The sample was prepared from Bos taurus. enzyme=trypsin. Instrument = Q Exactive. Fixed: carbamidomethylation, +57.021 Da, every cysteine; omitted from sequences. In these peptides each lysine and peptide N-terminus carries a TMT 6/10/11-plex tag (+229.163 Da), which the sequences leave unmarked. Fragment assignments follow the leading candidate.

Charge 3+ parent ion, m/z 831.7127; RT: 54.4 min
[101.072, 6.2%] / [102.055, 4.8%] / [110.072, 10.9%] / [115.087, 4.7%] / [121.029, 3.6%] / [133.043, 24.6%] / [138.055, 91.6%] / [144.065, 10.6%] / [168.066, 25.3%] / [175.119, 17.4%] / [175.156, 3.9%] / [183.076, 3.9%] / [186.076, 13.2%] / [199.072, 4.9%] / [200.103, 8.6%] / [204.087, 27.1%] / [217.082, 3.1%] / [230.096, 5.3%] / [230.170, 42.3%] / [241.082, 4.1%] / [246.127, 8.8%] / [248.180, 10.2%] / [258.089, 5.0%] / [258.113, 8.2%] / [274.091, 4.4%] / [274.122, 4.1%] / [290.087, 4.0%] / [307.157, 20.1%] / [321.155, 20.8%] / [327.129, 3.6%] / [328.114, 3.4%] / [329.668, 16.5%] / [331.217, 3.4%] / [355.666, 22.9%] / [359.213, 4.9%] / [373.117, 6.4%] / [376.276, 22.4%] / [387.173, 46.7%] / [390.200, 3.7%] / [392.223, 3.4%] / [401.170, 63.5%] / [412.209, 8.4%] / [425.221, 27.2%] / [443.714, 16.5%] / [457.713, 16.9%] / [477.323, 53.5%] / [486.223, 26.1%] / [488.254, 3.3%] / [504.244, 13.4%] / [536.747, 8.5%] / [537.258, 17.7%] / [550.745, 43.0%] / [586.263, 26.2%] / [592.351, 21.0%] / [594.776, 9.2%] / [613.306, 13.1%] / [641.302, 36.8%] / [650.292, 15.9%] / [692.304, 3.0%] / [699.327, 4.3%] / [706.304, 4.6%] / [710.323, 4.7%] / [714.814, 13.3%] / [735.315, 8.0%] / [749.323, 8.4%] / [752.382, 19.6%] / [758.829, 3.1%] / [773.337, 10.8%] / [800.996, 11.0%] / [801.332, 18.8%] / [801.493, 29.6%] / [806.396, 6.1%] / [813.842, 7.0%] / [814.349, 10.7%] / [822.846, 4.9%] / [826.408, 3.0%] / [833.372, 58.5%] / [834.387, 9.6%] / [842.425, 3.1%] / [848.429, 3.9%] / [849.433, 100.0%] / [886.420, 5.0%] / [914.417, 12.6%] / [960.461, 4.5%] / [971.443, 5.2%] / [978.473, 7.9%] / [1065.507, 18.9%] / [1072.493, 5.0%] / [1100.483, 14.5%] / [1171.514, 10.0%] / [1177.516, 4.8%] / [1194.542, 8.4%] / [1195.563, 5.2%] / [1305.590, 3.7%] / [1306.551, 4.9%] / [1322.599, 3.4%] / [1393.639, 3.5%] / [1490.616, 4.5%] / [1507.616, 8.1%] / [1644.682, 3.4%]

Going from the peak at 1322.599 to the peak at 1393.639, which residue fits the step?
The distance between the peaks is 71.040, which fits the residue mass of alanine (A), 71.037.

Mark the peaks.
376.276  y1
477.323  y2
592.351  y3
752.382  y4
849.433  y5
425.221  y5 2+
978.473  y6
1065.507  y7
1194.542  y8
1322.599  y9
1393.639  y10
390.200  b1
504.244  b3
641.302  b4
321.155  b4 2+
801.332  b5
401.170  b5 2+
914.417  b6
457.713  b6 2+
971.443  b7
486.223  b7 2+
1100.483  b8
550.745  b8 2+
1171.514  b9
586.263  b9 2+
650.292  b10 2+
714.814  b11 2+
1644.682  b13
822.846  b13 2+
960.461  y6-H2O
1177.516  y8-NH3
1305.590  y9-NH3
706.304  b11-NH3 2+
749.323  b12-H2O 2+
813.842  b13-H2O 2+
613.306  a4
773.337  a5
886.420  a6
1072.493  a8
199.072  internal-ES-H2O
200.103  internal-AQ
217.082  internal-ES
230.096  internal-PC-CO
246.127  internal-CI-CO
258.089  internal-PC
274.122  internal-CI
373.117  internal-PCD
101.072  Imm-Q
102.055  Imm-E
110.072  Imm-H
133.043  Imm-C(cam)
230.170  tag ion
814.349  b13-H2O 2+ iso1

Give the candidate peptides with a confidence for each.
CGGHCIGEAQESEPCDTK
Certainty: 0.99